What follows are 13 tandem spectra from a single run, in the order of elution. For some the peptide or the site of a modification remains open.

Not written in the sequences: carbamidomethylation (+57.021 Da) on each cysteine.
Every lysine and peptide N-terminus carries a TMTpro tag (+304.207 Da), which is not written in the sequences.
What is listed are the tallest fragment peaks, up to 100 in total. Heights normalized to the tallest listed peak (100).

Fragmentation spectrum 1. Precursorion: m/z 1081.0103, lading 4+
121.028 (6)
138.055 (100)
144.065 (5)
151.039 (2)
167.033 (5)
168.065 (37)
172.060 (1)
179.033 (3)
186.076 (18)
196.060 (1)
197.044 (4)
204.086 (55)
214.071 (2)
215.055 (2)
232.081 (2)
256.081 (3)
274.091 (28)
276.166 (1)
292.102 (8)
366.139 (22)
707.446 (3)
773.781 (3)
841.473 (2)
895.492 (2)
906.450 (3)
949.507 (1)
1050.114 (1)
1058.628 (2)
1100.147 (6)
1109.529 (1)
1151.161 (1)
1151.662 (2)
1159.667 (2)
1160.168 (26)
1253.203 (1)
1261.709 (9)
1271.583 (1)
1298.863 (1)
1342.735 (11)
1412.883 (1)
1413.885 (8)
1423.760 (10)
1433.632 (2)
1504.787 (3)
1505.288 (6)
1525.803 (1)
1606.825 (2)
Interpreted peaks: HexNAc fragment 138.055, HexNAc fragment 144.065, HexNAc-2H2O 168.065, HexNAc-H2O 186.076, HexNAc 204.086, NeuAc-H2O 274.091, y2 276.166, NeuAc 292.102, HexHexNAc 366.139, b4(2+) 707.446, Y1(3+) 773.781, Y2(3+) 841.473, Y3(3+) 895.492, Y4(3+) 949.507, Y0(2+) 1058.628, Y1(2+) 1160.168, Y2(2+) 1261.709, b3 1298.863, Y3(2+) 1342.735, b4 1413.885, Y4(2+) 1423.760, Y5(2+) 1504.787, Y5(2+) M+1 1505.288
Candidate: KKEDALN[Glycan:HexNAc4Hex5NeuAc2]ETR 90%

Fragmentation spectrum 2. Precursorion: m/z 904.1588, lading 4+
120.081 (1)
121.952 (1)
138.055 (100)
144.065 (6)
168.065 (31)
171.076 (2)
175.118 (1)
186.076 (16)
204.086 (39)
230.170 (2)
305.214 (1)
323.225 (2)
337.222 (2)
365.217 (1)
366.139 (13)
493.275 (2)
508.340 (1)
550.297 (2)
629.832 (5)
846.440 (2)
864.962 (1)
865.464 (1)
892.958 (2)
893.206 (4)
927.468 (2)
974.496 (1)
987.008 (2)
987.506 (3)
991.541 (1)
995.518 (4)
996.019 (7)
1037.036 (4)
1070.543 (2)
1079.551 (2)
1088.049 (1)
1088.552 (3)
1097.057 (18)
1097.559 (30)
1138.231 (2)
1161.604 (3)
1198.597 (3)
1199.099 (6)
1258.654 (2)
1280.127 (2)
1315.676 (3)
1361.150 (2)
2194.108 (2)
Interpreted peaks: imm. F 120.081, HexNAc fragment 138.055, HexNAc fragment 144.065, HexNAc-2H2O 168.065, y1 175.118, HexNAc-H2O 186.076, HexNAc 204.086, tag ion 305.214, HexHexNAc 366.139, y8 846.440, y9 974.496, Y0(2+) 995.518, Y0(2+) M+1 996.019, y10-NH3 1070.543, Y1(2+) 1097.057, Y1(2+) M+1 1097.559, Y2(2+) 1198.597, Y2(2+) M+1 1199.099
Candidate: FN[Glycan:HexNAc4Hex5]SSYLQGTNQITGR via the M+1 peak 90%

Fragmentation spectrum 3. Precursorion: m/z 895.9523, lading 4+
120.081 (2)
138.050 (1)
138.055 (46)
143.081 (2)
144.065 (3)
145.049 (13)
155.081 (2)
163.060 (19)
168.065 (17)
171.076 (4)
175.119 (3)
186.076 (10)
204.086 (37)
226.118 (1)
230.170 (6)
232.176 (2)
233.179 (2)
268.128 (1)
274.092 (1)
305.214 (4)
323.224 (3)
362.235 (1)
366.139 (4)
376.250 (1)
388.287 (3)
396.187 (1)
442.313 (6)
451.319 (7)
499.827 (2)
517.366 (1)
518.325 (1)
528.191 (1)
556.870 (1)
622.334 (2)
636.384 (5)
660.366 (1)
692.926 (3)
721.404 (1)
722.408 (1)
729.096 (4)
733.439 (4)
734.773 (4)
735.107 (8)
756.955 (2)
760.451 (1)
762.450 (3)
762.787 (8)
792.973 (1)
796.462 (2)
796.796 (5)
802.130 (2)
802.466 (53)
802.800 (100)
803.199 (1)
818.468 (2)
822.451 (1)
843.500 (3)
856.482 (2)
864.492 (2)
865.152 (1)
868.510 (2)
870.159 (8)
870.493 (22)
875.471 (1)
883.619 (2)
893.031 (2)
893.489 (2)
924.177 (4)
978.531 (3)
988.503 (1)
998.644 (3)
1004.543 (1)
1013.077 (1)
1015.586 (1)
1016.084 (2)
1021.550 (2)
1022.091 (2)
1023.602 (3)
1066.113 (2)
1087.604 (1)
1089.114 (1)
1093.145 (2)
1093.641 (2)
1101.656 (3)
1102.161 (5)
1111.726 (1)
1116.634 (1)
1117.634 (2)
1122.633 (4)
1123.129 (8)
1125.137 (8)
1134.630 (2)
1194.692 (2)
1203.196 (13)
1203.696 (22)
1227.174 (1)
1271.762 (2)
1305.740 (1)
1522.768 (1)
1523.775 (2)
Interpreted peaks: HexNAc fragment 138.055, HexNAc fragment 144.065, HexNAc-2H2O 168.065, HexNAc-H2O 186.076, HexNAc 204.086, tag ion 305.214, HexHexNAc 366.139, y2(2+) 442.313, y1 451.319, y3(2+) 499.827, b2 518.325, Hex2HexNAc 528.191, y5(2+) 636.384, y6(2+) 692.926, Y0(3+) 734.773, Y0(3+) M+1 735.107, y7(2+) 756.955, Y1(3+) 802.466, Y1(3+) M+1 802.800, b5 818.468, Y2(3+) 870.159, Y2(3+) M+1 870.493, y2 883.619, Y3(3+) 924.177, y3 998.644, Y0(2+) 1101.656, Y0(2+) M+1 1102.161, y4 1111.726, Y1(2+) 1203.196, Y1(2+) M+1 1203.696, y5 1271.762
Candidate: N[Glycan:HexNAc2Hex6]VTAQICIDKK 90%

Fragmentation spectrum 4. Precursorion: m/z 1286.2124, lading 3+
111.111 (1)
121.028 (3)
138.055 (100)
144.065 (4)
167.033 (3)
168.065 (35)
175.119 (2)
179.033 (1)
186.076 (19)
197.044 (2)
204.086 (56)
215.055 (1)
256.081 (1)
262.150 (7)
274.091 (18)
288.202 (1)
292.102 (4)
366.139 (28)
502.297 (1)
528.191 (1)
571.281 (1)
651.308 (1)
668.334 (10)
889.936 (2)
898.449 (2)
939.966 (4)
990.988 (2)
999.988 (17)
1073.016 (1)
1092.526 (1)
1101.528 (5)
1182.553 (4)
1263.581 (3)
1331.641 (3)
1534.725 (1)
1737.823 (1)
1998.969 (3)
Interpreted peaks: HexNAc fragment 138.055, HexNAc fragment 144.065, HexNAc-2H2O 168.065, y1 175.119, HexNAc-H2O 186.076, HexNAc 204.086, y2 262.150, NeuAc-H2O 274.091, NeuAc 292.102, HexHexNAc 366.139, Hex2HexNAc 528.191, y5 571.281, y6-NH3 651.308, y6 668.334, Y0(2+) 898.449, Y1(2+) 999.988, Y1+Fuc(2+) 1073.016, y10 1101.528, Y3(2+) 1182.553, Y4(2+) 1263.581, Y1 1998.969
Candidate: FEN[Glycan:HexNAc4Hex5Fuc1NeuAc1]QTGFPPPDSR via the M+1 peak 90%

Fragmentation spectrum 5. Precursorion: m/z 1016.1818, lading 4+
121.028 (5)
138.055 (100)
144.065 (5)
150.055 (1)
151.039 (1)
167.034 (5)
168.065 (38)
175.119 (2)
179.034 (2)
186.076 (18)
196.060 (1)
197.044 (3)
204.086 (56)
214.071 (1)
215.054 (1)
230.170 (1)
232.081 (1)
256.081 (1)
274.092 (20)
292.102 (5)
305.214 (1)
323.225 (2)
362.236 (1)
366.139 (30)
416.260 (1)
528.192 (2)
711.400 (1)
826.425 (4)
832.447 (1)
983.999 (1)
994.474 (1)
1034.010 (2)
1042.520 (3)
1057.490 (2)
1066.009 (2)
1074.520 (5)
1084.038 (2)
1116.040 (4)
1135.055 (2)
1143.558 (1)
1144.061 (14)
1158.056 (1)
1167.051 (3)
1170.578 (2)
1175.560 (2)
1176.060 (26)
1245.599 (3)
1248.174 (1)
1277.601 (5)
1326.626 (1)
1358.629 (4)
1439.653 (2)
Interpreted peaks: HexNAc fragment 138.055, HexNAc fragment 144.065, HexNAc-2H2O 168.065, y1 175.119, HexNAc-H2O 186.076, HexNAc 204.086, NeuAc-H2O 274.092, NeuAc 292.102, tag ion 305.214, b1 362.236, HexHexNAc 366.139, y3 416.260, Hex2HexNAc 528.192, b4 711.400, b5 826.425, b7 1057.490, y9-NH3 1074.520, b8 1170.578, Y1(2+) 1176.060, Y2(2+) 1277.601, Y3(2+) 1358.629, Y4(2+) 1439.653
Candidate: GTFTDCALAN[Glycan:HexNAc4Hex5NeuAc1]M[Oxidation]TEQIR 90%

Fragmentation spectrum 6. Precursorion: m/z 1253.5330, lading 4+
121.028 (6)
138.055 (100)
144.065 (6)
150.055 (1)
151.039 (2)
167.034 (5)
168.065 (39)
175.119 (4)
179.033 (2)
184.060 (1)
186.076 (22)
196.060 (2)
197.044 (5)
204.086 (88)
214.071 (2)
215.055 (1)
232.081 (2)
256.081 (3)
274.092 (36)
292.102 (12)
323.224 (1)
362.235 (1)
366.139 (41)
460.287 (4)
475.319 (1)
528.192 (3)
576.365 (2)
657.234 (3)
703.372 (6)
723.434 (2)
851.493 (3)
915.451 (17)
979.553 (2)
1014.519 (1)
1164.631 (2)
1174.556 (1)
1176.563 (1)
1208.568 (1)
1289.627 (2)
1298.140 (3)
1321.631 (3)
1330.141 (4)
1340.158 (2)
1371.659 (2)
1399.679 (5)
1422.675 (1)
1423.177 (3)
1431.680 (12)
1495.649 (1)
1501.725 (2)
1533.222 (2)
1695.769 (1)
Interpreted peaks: HexNAc fragment 138.055, HexNAc fragment 144.065, HexNAc-2H2O 168.065, y1 175.119, HexNAc-H2O 186.076, HexNAc 204.086, NeuAc-H2O 274.092, NeuAc 292.102, b1 362.235, HexHexNAc 366.139, y4 460.287, b2 475.319, Hex2HexNAc 528.192, b3 576.365, HexHexNAcNeuAc 657.234, y6 703.372, b4 723.434, b5 851.493, y8 915.451, b6 979.553, y9 1014.519, b8 1164.631, y10 1174.556, Y0(2+) 1330.141, Y1(2+) 1431.680, y13 1495.649, Y2(2+) 1533.222
Candidate: GLTFQQNASSM[Oxidation]CVPDQDTAIR with an N-glycan of about 2352 Da, composition not settled 90%

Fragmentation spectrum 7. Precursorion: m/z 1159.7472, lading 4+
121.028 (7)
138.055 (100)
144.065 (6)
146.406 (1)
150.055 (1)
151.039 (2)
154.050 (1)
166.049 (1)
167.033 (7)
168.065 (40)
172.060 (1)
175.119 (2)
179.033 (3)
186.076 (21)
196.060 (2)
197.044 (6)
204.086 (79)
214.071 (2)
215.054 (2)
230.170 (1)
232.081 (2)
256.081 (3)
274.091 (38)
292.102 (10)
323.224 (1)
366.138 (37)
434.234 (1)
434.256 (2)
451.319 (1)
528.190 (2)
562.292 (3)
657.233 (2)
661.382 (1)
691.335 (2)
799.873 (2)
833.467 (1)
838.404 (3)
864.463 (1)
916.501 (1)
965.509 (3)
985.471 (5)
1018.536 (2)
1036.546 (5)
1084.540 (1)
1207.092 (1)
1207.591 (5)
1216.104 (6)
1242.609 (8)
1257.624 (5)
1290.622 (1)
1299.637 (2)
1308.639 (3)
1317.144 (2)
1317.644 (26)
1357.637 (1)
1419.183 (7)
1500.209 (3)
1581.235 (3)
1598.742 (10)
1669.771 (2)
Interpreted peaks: HexNAc fragment 138.055, HexNAc fragment 144.065, HexNAc-2H2O 168.065, y1 175.119, HexNAc-H2O 186.076, HexNAc 204.086, NeuAc-H2O 274.091, NeuAc 292.102, HexHexNAc 366.138, y4 434.234, b1 434.256, Hex2HexNAc 528.190, y5 562.292, HexHexNAcNeuAc 657.233, b3 661.382, y6 691.335, y15(2+) 799.873, b5 833.467, y7 838.404, y8 985.471, y9 1084.540, Y0(2+) 1216.104, y11 1242.609, Y1(2+) 1317.644, y12 1357.637, Y2(2+) 1419.183, Y3(2+) 1500.209, Y4(2+) 1581.235, y15 1598.742, y16 1669.771
Candidate: EN[Glycan:HexNAc4Hex5NeuAc2]LTAPGSDSAVFFEQGTTR 90%

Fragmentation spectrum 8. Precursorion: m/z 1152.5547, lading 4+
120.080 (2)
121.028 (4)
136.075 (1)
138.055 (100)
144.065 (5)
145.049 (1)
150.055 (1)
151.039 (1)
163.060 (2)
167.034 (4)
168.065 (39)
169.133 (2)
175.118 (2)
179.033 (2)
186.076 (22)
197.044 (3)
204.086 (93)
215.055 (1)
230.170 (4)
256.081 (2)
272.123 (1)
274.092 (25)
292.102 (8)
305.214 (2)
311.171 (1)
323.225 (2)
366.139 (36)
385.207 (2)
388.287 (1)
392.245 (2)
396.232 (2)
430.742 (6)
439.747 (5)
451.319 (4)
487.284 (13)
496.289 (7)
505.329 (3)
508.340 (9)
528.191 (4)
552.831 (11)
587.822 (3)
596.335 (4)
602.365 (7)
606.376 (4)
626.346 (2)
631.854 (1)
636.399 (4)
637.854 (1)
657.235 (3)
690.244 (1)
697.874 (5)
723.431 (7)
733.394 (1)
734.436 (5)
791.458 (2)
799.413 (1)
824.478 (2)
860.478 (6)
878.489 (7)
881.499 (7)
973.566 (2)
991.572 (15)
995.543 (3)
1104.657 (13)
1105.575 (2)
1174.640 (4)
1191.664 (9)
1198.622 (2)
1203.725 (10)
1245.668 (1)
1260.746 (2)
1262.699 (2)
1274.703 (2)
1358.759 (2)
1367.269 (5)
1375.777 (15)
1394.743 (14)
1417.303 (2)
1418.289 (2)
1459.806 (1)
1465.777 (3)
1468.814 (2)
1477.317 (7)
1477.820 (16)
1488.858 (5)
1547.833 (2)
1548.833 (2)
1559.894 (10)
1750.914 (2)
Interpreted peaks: -
Candidate: unassigned

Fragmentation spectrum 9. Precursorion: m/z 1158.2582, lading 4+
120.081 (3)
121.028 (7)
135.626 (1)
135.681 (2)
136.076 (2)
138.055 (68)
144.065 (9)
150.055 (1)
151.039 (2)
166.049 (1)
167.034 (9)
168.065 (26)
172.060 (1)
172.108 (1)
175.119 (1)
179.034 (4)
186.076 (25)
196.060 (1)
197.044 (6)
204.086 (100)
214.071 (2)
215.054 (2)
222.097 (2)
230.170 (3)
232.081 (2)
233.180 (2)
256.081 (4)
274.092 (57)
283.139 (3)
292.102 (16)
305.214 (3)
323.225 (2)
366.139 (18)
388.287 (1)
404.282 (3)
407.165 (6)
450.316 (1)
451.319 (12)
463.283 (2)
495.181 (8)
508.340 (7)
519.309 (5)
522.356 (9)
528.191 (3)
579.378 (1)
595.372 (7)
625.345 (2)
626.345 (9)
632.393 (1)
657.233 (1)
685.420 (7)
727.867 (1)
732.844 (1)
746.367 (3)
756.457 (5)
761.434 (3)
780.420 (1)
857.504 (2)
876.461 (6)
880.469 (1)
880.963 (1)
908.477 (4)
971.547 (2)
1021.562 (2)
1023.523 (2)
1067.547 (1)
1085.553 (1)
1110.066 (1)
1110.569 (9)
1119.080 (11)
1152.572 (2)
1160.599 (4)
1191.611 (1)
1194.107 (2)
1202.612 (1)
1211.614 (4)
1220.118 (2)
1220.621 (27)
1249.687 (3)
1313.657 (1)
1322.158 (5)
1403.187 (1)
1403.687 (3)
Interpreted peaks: imm. F 120.081, imm. Y 136.076, HexNAc fragment 138.055, HexNAc fragment 144.065, HexNAc-2H2O 168.065, HexNAc-H2O 186.076, HexNAc 204.086, NeuAc-H2O 274.092, NeuAc 292.102, tag ion 305.214, HexHexNAc 366.139, b1 404.282, y1 451.319, b2 519.309, y2 522.356, Hex2HexNAc 528.191, b3 632.393, HexHexNAcNeuAc 657.233, y3 685.420, y4 756.457, b4 761.434, y5 857.504, b5 876.461, y6 971.547, b6 1023.523, Y0(2+) 1119.080, b7 1152.572, Y1(2+) 1220.621, Y2(2+) 1322.158, Y3(2+) 1403.187, Y3(2+) M+1 1403.687
Candidate: VDLEDFENNTAYAK plus an N-glycan near 2393 Da; its composition is open 90%

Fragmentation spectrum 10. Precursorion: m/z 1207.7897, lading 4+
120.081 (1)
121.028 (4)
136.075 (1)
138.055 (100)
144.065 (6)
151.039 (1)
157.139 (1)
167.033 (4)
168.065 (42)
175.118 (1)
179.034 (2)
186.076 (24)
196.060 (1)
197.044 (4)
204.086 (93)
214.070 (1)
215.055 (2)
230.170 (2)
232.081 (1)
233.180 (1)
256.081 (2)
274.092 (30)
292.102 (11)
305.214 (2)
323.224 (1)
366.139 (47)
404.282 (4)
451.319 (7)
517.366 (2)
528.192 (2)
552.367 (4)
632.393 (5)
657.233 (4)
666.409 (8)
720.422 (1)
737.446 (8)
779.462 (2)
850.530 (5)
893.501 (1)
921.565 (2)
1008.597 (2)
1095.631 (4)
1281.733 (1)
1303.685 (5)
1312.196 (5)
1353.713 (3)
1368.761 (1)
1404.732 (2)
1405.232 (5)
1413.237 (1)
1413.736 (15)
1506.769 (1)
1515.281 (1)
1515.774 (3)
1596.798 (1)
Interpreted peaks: imm. F 120.081, HexNAc fragment 138.055, HexNAc fragment 144.065, HexNAc-2H2O 168.065, HexNAc-H2O 186.076, HexNAc 204.086, NeuAc-H2O 274.092, NeuAc 292.102, tag ion 305.214, HexHexNAc 366.139, b1 404.282, y1 451.319, b2 517.366, Hex2HexNAc 528.192, y2 552.367, b3 632.393, HexHexNAcNeuAc 657.233, y3 666.409, y4-NH3 720.422, y4 737.446, b4 779.462, y5 850.530, b5 893.501, y6 921.565, y7 1008.597, y8 1095.631, y10 1281.733, Y0(2+) 1312.196, y11 1368.761, Y1(2+) 1413.736, Y2(2+) 1515.281, Y2(2+) M+1 1515.774
Candidate: VIDFN[Glycan:HexNAc4Hex5NeuAc2]CTTSSVSSALANTK 90%

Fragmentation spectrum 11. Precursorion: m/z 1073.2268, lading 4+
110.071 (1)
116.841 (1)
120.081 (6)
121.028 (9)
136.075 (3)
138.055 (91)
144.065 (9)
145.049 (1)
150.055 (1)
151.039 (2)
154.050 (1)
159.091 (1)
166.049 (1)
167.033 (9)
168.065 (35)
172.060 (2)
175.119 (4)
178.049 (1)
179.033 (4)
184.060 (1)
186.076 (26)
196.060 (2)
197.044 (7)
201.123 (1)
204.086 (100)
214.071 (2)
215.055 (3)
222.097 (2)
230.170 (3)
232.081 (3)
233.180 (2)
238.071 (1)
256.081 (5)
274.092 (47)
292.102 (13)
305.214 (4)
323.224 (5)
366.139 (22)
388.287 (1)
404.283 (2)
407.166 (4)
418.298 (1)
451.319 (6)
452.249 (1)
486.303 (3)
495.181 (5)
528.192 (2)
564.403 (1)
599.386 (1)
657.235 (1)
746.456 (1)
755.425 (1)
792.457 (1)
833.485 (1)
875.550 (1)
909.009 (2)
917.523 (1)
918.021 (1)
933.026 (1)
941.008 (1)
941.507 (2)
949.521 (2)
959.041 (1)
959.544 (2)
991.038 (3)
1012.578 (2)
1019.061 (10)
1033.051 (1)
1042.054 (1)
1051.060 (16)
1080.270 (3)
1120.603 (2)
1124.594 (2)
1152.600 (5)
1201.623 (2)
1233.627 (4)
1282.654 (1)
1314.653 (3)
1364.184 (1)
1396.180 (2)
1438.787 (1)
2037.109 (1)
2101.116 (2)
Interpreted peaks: imm. F 120.081, HexNAc fragment 138.055, HexNAc fragment 144.065, HexNAc-2H2O 168.065, y1 175.119, HexNAc-H2O 186.076, SL internal 201.123, HexNAc 204.086, NeuAc-H2O 274.092, NeuAc 292.102, tag ion 305.214, HexHexNAc 366.139, b1 452.249, y4 486.303, Hex2HexNAc 528.192, y5 599.386, HexHexNAcNeuAc 657.235, y6 746.456, y7 833.485, Y0(2+) 949.521, Y1(2+) 1051.060, Y3(2+) 1233.627, Y4(2+) 1314.653, Y1 2101.116
Candidate: M[Oxidation]IENGSLSFLPTLR, glycosylated (about 2392 Da of glycan, composition uncertain) 90%

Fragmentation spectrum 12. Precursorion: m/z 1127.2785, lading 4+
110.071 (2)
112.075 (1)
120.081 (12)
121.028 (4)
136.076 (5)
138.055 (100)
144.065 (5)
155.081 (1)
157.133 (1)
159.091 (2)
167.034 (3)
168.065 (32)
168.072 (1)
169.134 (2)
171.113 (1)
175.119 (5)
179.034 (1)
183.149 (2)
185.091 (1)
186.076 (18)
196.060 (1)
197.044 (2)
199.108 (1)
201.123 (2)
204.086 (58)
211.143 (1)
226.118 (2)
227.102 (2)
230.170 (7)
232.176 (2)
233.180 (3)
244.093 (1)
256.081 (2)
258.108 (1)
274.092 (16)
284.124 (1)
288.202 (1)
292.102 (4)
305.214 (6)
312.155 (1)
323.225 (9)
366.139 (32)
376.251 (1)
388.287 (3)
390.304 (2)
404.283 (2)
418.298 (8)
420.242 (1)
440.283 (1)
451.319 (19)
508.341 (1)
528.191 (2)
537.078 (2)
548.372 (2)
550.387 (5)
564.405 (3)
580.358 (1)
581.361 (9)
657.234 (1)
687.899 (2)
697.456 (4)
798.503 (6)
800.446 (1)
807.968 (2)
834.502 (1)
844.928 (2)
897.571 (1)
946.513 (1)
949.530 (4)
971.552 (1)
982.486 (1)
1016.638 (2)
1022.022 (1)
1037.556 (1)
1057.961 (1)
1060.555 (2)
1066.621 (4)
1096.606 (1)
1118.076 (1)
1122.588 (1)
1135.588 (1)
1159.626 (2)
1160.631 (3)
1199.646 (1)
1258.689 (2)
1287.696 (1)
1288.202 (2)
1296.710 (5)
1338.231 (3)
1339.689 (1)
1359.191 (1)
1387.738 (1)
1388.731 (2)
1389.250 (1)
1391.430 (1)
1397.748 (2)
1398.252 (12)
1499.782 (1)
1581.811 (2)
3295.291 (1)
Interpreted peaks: imm. F 120.081, imm. Y 136.076, HexNAc fragment 138.055, HexNAc fragment 144.065, PG internal 155.081, HexNAc-2H2O 168.065, HexNAc-H2O 186.076, VT internal 201.123, HexNAc 204.086, GGE internal 244.093, NeuAc-H2O 274.092, NeuAc 292.102, tag ion 305.214, HexHexNAc 366.139, a1 390.304, b1 418.298, y5-H2O(2+) 440.283, y1 451.319, Hex2HexNAc 528.191, y2 550.387, b2 581.361, HexHexNAcNeuAc 657.234, y3 697.456, y4 798.503, b5 834.502, y5 897.571, b6 949.530, b7 1096.606, Y0(2+) 1296.710, b10 1339.689, Y1(2+) 1398.252, Y2(2+) 1499.782, b12 1581.811
Candidate: IYPGVDFGGEELN[Glycan:HexNAc4Hex5NeuAc1]VTFVK 90%

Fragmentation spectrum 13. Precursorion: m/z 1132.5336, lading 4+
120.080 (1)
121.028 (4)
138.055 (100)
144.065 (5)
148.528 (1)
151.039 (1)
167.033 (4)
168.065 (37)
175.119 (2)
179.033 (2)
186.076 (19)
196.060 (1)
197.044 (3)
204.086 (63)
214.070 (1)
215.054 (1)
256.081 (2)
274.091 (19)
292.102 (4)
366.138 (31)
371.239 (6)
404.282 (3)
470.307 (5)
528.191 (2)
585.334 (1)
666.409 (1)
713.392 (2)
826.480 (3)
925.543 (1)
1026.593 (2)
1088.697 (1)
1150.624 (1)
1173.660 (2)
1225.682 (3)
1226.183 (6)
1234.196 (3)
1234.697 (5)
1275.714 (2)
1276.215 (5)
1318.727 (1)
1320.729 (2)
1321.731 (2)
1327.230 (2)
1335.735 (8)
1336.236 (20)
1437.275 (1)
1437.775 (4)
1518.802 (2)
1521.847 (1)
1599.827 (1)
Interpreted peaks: imm. F 120.080, HexNAc fragment 138.055, HexNAc fragment 144.065, HexNAc-2H2O 168.065, y1 175.119, HexNAc-H2O 186.076, HexNAc 204.086, NeuAc-H2O 274.091, NeuAc 292.102, HexHexNAc 366.138, y3 371.239, b1 404.282, y4 470.307, Hex2HexNAc 528.191, y5 585.334, y6 713.392, y7 826.480, y8 925.543, y9 1026.593, y10 1173.660, Y0(2+) 1234.196, Y0(2+) M+1 1234.697, y11 1320.729, y11 M+1 1321.731, Y1(2+) 1335.735, Y1(2+) M+1 1336.236, Y2(2+) 1437.275, Y2(2+) M+1 1437.775
Candidate: VSNQTLSLFFTVLQDVPVR plus an N-glycan near 2060 Da; its composition is open 90%

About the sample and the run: Origin (species): Homo sapiens. Proteins were subjected to digestion with trypsin. Instrument: Orbitrap Exploris 480, HCD.